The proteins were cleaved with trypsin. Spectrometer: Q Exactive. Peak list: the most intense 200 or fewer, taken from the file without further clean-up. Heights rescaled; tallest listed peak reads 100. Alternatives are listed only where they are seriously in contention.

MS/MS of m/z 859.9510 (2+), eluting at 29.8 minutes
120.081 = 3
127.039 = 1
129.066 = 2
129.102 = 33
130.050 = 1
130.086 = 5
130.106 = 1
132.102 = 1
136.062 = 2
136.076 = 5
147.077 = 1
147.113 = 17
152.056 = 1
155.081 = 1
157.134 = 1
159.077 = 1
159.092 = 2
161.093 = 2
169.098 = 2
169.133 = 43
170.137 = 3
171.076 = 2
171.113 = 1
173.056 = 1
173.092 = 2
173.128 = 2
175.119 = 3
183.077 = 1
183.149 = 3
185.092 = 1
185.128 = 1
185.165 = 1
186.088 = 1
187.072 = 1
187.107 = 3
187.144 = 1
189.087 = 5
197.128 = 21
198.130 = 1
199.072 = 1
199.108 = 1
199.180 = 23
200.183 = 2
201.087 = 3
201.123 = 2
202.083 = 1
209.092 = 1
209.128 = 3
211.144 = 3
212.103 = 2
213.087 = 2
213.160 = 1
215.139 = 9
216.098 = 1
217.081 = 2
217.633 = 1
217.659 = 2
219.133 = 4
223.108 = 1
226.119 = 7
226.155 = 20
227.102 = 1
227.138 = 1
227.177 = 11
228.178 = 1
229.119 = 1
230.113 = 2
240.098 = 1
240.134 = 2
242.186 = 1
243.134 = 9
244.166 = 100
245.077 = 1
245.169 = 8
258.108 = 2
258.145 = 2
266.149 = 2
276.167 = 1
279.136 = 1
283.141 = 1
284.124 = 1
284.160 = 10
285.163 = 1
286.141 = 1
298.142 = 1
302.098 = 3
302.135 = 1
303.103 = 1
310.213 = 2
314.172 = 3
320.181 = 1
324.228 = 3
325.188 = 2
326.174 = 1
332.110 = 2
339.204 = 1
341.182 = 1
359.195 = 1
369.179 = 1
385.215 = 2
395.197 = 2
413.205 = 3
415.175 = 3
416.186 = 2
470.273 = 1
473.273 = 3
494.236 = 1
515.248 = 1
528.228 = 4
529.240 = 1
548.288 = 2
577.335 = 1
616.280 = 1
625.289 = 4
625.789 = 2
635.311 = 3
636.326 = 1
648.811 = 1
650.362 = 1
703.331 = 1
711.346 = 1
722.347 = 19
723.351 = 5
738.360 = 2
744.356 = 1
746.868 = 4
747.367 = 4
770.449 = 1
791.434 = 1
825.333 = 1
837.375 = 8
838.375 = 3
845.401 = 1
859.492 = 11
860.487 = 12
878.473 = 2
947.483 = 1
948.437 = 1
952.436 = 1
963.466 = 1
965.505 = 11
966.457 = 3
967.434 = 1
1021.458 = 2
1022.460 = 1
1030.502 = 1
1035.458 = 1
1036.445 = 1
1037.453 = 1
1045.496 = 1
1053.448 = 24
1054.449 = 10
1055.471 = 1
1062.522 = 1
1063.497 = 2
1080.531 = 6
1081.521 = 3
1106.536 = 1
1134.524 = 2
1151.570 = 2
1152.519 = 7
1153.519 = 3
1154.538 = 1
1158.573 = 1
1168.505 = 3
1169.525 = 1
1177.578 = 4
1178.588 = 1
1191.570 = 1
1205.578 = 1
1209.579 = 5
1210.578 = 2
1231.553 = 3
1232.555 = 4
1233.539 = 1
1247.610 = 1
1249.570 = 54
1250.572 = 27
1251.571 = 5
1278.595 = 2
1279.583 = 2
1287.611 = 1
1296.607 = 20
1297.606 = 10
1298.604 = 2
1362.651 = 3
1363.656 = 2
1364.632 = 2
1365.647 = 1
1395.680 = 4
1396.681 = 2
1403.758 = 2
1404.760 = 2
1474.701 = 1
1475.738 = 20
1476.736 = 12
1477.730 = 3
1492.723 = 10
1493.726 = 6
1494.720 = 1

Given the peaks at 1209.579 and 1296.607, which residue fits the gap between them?
A gap of 87.028 fits serine (S), residue mass 87.032.

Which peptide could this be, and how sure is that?
ILPVSEDSSYRLDPK (very high, 99%)

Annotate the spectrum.
* 147.113 = y1
* 244.166 = y2
* 359.195 = y3
* 791.434 = y6
* 878.473 = y7
* 965.505 = y8
* 1080.531 = y9
* 1209.579 = y10
* 1296.607 = y11
* 648.811 = y11^2+
* 1395.680 = y12
* 1492.723 = y13
* 746.868 = y13^2+
* 227.177 = b2
* 324.228 = b3
* 1475.738 = b13
* 129.102 = y1-H2O
* 130.086 = y1-NH3
* 226.155 = y2-H2O
* 227.138 = y2-NH3
* 341.182 = y3-H2O
* 1062.522 = y9-H2O
* 1063.497 = y9-NH3
* 1191.570 = y10-H2O
* 1278.595 = y11-H2O
* 1279.583 = y11-NH3
* 199.180 = a2
* 266.149 = int(PVS-H2O)
* 284.160 = int(PVS)
* 310.213 = int(LPV)
* 326.174 = int(LDP)
* 332.110 = int(SED)
* 413.205 = int(PVSE)
* 494.236 = int(SSYR)
* 528.228 = int(PVSED)
* 136.076 = Imm-Y
* 130.106 = y1-H2O iso1
* 200.183 = a2 iso1
* 228.178 = b2 iso1
* 245.169 = y2 iso1
* 285.163 = int(PVS) iso1
* 747.367 = y13^2+ iso1
* 1210.578 = y10 iso1
* 1297.606 = y11 iso1
* 1298.604 = y11 iso2
* 1396.681 = y12 iso1
* 1476.736 = b13 iso1
* 1477.730 = b13 iso2
* 1493.726 = y13 iso1
* 1494.720 = y13 iso2

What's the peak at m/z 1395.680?
The m/z 1395.680 peak is y12, meaning the last 12 residues (VSEDSSYRLDPK), charge 1+.

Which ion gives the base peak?
That peak, m/z 244.166, is y2: the last 2 residues (PK), charge 1+.